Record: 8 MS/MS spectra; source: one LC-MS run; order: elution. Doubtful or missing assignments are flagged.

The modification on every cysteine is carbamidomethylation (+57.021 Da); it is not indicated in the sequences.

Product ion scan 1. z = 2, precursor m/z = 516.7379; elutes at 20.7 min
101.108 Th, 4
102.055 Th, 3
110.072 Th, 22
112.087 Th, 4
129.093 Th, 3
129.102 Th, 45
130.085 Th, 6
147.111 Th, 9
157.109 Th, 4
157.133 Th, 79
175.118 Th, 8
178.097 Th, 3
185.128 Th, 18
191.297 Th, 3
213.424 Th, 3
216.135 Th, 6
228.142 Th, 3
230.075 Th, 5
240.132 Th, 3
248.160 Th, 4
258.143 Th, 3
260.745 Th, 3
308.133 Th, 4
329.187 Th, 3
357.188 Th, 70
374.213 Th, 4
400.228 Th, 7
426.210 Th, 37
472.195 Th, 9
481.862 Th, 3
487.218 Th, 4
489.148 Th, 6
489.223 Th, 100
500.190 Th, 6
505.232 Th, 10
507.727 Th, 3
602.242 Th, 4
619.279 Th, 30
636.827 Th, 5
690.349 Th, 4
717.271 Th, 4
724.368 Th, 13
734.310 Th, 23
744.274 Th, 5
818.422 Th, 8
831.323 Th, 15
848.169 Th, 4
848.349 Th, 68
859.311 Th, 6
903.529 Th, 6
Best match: AINDNTNS(fo)R - about even, 55%; or AINDNT(fo)NSR - less likely, 35%
Too few site-determining ions to place the modification firmly.
Organism: Mus musculus
Matched peaks, assuming the first:
112.087  imm R-NH3
157.109  y1-H2O
157.133  a2
175.118  y1
185.128  b2
487.218  y4-H2O
505.232  y4
507.727  precursor-H2O++
602.242  y5-NH3
619.279  y5
717.271  y6-NH3
734.310  y6
831.323  y7-NH3
848.349  y7

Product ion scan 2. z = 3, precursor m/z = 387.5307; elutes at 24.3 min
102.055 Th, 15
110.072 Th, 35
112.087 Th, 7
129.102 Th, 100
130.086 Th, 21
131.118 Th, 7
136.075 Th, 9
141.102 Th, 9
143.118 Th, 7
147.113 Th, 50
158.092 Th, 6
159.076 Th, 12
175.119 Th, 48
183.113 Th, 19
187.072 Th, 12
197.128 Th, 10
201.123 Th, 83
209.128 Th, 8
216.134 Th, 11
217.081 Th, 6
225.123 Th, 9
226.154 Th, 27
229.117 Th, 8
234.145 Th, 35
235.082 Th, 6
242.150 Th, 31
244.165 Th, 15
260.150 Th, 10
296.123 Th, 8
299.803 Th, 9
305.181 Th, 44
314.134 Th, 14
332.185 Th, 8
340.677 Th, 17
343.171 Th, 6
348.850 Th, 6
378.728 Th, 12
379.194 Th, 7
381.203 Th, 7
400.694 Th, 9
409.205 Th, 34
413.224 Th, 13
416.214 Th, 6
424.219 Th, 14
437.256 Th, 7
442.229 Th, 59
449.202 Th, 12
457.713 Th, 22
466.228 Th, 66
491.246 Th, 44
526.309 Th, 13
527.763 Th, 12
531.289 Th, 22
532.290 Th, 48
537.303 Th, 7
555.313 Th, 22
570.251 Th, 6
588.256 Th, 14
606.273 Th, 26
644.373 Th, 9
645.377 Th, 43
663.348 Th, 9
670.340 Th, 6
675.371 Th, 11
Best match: KPSELN(deam)GEASK - almost certain, 99%
Elemental formula: C48H81N13O20
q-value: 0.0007
Organism: Mus musculus
Matched peaks:
102.055  imm E
129.102  y1-H2O
130.086  y1-NH3
147.113  y1
209.128  b2-NH3
216.134  y2-H2O
226.154  b2
234.145  y2
296.123  internal PSE-H2O
305.181  y3
314.134  internal PSE
416.214  y4-H2O
424.219  b4-H2O
442.229  b4
491.246  y5
537.303  b5-H2O
555.313  b5
588.256  y6-H2O
606.273  y6
670.340  b6

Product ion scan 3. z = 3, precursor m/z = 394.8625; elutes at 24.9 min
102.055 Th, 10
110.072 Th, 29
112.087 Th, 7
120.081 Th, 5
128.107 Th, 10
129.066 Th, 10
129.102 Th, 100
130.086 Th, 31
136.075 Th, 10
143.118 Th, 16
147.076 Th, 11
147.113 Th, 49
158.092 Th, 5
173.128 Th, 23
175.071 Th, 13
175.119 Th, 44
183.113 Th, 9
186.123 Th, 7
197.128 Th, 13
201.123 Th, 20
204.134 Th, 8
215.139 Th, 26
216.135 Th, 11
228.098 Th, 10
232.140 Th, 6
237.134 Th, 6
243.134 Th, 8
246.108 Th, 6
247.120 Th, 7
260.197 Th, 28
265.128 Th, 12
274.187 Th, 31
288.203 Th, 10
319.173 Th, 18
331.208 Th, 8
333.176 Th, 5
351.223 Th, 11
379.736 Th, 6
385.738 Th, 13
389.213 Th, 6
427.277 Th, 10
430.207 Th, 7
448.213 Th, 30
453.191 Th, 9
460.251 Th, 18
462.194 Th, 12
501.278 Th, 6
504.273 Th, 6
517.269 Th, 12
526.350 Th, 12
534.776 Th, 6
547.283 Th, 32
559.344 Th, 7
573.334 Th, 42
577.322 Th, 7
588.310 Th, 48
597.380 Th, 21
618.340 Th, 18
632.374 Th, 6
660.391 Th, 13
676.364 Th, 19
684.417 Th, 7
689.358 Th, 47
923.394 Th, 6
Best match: (fo)-VHEKDNGDIK - less likely, 25%
Matched peaks:
102.055  imm E
110.072  imm H
129.102  y1-H2O
130.086  y1-NH3
147.113  y1
237.134  a2
247.120  b2-H2O
260.197  y2
265.128  b2
453.191  b8-H2O++
462.194  b8++
923.394  b8

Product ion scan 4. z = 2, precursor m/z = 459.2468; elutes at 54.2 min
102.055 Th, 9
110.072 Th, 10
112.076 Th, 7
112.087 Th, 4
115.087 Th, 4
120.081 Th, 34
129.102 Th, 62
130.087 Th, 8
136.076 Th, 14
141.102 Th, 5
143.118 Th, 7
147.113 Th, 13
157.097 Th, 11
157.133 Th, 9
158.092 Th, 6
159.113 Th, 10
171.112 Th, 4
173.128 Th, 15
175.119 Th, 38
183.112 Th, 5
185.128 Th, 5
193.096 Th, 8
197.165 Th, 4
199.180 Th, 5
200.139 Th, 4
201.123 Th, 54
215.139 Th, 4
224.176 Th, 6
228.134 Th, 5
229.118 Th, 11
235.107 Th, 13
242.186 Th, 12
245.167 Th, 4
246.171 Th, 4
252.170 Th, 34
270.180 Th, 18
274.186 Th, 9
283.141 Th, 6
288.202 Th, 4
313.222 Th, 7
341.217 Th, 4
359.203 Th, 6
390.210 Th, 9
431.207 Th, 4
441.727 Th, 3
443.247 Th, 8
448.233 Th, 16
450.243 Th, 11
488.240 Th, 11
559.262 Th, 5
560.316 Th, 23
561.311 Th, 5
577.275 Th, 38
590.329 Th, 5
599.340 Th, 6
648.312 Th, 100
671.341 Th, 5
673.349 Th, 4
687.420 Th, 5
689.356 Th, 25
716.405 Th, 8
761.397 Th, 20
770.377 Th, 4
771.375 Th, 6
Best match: (fo)-KLAECIR - about even, 55%; or K(fo)LAECIR - less likely, 35%
Too few site-determining ions to place the modification firmly.
Organism: Mus musculus
Matched peaks, assuming the first:
102.055  imm E
112.087  imm R-NH3
129.102  a1
157.097  b1
157.133  internal LA-CO
158.092  y1-NH3
175.119  y1
185.128  internal LA
242.186  a2
252.170  b2-H2O
270.180  b2
288.202  y2
313.222  a3
341.217  b3
431.207  y3-NH3
448.233  y3
450.243  precursor-H2O++
559.262  y4-H2O
577.275  y4
648.312  y5
761.397  y6

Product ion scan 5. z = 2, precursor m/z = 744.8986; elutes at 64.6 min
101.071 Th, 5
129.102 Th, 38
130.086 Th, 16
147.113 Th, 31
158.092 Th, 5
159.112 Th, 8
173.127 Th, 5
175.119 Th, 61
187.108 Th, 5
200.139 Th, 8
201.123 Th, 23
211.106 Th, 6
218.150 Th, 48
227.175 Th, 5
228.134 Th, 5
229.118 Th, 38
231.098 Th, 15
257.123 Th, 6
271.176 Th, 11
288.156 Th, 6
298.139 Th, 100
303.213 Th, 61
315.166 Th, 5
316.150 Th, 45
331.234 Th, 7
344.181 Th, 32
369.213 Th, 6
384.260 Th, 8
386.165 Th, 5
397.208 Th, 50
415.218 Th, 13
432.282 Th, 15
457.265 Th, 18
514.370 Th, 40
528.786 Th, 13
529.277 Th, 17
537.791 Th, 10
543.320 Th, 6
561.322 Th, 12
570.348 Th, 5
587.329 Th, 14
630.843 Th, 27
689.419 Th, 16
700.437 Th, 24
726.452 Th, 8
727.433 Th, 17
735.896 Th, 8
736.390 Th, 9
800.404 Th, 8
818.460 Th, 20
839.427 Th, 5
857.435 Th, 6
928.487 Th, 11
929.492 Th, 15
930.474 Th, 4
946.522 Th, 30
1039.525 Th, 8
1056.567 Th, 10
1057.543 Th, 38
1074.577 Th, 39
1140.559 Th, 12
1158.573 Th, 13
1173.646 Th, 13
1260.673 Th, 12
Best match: (fo)-SISVQQEKETIAK - highly likely, 85%
Elemental formula: C63H109N17O24
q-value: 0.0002
Organism: Mus musculus
Matched peaks:
101.071  imm Q
129.102  y1-H2O
130.086  y1-NH3
147.113  y1
159.112  internal SV-CO
187.108  internal SV
200.139  y2-H2O
201.123  a2
211.106  b2-H2O
218.150  y2
228.134  internal VQ
229.118  b2
231.098  internal ET
257.123  internal QQ
288.156  a3
298.139  b3-H2O
315.166  internal SVQ
316.150  b3
331.234  y3
344.181  internal ETI
386.165  internal QQE
397.208  b4-H2O
415.218  b4
432.282  y4
528.786  y9-H2O++
529.277  y9-NH3++
537.791  y9++
561.322  y5
587.329  y10++
630.843  y11++
689.419  y6
735.896  precursor-H2O++
736.390  precursor-NH3++
818.460  y7
929.492  y8-NH3
946.522  y8
1056.567  y9-H2O
1057.543  y9-NH3
1074.577  y9
1140.559  b10-H2O
1158.573  b10
1173.646  y10
1260.673  y11

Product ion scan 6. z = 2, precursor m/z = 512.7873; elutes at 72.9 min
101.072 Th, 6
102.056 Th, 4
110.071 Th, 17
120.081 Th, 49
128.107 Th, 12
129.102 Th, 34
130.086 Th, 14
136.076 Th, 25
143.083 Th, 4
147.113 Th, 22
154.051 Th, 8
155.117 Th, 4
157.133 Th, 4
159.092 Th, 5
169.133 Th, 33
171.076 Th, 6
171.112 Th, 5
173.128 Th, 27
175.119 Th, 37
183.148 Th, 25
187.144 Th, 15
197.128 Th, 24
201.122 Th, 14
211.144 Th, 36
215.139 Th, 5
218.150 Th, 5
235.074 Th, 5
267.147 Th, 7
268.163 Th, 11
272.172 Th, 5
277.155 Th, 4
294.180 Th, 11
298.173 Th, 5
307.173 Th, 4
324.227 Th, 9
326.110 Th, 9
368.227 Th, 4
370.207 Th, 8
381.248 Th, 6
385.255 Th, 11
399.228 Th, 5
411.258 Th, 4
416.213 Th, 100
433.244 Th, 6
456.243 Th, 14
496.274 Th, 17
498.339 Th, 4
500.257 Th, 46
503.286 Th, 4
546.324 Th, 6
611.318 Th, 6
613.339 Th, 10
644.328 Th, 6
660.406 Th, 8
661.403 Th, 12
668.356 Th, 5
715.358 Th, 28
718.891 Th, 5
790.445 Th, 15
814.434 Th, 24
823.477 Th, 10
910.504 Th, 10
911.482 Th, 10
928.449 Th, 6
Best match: LPVALDPGS(fo)K - highly likely, 85%
Elemental formula: C46H77N11O15
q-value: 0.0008
Organism: Mus musculus
Matched peaks:
129.102  y1-H2O
130.086  y1-NH3
147.113  y1
183.148  a2
211.144  b2
268.163  internal PVA
381.248  b4
416.213  y4
456.243  y9++
496.274  internal PVALD
644.328  y6
715.358  y7
814.434  y8
911.482  y9

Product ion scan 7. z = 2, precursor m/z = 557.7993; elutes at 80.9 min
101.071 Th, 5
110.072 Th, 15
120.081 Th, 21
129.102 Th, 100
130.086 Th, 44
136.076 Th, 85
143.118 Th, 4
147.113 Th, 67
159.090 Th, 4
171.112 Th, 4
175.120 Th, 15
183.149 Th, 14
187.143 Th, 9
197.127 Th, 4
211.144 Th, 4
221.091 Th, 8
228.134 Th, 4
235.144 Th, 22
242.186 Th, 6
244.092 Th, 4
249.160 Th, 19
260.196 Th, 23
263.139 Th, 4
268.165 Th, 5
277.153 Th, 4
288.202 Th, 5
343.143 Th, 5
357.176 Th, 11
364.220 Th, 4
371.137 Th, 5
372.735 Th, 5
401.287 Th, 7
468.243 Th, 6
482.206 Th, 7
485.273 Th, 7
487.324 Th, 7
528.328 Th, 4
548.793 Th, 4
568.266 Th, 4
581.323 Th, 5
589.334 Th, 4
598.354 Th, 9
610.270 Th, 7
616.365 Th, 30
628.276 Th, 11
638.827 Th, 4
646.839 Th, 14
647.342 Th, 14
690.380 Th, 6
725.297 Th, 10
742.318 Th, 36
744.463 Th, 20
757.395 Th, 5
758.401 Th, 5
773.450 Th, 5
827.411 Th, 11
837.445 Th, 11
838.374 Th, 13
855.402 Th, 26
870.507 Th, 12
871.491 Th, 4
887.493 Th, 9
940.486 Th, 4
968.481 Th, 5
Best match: CN(-nh3)LKENLLK - more likely than not, 75%
Matched peaks:
129.102  y1-H2O
130.086  y1-NH3
147.113  y1
242.186  y2-H2O
260.196  y2
343.143  a3
357.176  internal ENL
364.220  y6-NH3++
371.137  b3
372.735  y6++
468.243  internal N(-nh3)LKE
482.206  b4-NH3
485.273  internal LKEN
487.324  y4
548.793  precursor-H2O++
598.354  y5-H2O
610.270  b5-H2O
616.365  y5
628.276  b5
725.297  b6-NH3
742.318  b6
744.463  y6
827.411  a7
838.374  b7-NH3
855.402  b7
940.486  a8
968.481  b8

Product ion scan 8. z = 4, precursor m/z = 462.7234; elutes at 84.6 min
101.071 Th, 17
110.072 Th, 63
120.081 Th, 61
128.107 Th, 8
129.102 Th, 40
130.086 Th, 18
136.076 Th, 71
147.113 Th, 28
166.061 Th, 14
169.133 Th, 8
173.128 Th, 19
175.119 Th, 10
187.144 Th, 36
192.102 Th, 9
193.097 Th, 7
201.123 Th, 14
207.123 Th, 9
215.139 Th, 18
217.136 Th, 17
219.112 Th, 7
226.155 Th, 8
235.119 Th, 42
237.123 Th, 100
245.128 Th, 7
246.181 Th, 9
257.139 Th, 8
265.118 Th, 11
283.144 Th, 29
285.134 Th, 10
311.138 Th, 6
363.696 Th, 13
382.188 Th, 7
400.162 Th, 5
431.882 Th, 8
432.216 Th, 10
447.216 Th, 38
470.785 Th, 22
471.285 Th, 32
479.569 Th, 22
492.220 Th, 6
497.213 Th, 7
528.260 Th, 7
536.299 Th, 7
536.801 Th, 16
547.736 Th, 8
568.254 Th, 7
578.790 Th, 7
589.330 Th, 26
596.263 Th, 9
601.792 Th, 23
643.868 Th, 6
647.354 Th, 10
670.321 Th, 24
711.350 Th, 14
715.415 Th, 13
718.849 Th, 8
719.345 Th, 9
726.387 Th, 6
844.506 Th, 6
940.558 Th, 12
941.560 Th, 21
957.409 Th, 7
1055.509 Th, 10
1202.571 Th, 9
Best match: TYFPHFDVS(fo)HGSAQVK - highly likely, 85%
Elemental formula: C85H118N22O25
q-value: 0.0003
Matched peaks:
101.071  imm Q
110.072  imm H
120.081  imm F
129.102  y1-H2O
130.086  y1-NH3
136.076  imm Y
147.113  y1
207.123  internal PH-CO
235.119  internal PH
237.123  a2
245.128  internal FP
246.181  y2
257.139  internal HF-CO
265.118  b2
283.144  internal YF-CO
285.134  internal HF
311.138  internal YF
363.696  y7++
382.188  internal FPH
400.162  internal HFD
447.216  y12+++
479.569  y13+++
492.220  b13+++
497.213  internal PHFD
528.260  y10++
589.330  y6
601.792  y11++
670.321  y12++
718.849  y13++
719.345  y13++ M+1
726.387  y7
1055.509  y10
1202.571  y11

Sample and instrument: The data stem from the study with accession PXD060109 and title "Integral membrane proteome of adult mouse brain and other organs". The sample material stems from Mus musculus. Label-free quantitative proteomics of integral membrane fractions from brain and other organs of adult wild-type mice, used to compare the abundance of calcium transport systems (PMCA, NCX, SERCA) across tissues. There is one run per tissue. Conditions of this sample: genotype: wild type; material: spleen; extract: integral membrane fraction (carbonate-extracted); time: adult. The proteins underwent trypsin digestion.